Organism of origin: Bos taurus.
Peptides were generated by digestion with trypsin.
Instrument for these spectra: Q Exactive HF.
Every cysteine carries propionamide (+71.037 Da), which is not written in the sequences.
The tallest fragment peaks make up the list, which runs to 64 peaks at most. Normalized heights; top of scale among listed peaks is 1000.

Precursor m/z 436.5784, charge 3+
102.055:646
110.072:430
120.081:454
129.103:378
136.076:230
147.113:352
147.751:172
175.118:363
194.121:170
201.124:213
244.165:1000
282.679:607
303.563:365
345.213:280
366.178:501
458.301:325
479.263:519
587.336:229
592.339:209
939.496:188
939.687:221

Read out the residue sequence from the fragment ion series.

The precursor's neutral mass is 1306.713 Da, given m/z 436.5784 and charge 3+.

Take water plus a proton (19.018) as the start and read the y series from the C-terminus:
y1 147.113: +128.095 = K
y2 244.165: +97.052 = P
y3 345.213: +101.048 = T
y4 458.301: +113.088 = L/I
y5 587.336: +129.035 = E
Whole peptide (MH+) minus the last y ion: 720.38 = residues left unassigned

Here is the b series, read from the N-terminus and starting from a proton (1.007):
b? 366.178: +365.171 = residues left unassigned
b? 479.263: +113.085 = L/I
b? 592.339: +113.076 = L/I

Across the two ladders, b 592.339 to the complement of y 587.336: 129.05 = E

Result: [365.171]LLEELTPK, incomplete where a mass is shown. Each L may be isoleucine.

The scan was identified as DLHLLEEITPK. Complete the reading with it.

365.171 Da is DLH, whose residues add up to 365.170.
Calculated mass 1306.713 Da; observed 1306.713 Da.

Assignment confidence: almost certain
Fragment ions: immonium E at 102.06 | immonium H at 110.07 | y1-H2O at 129.10 | y1 at 147.11 | a2 at 201.12 | y2 at 244.17 | y3 at 345.21 | b3 at 366.18 | y4 at 458.30 | b4 at 479.26 | y5 at 587.34 | b5 at 592.34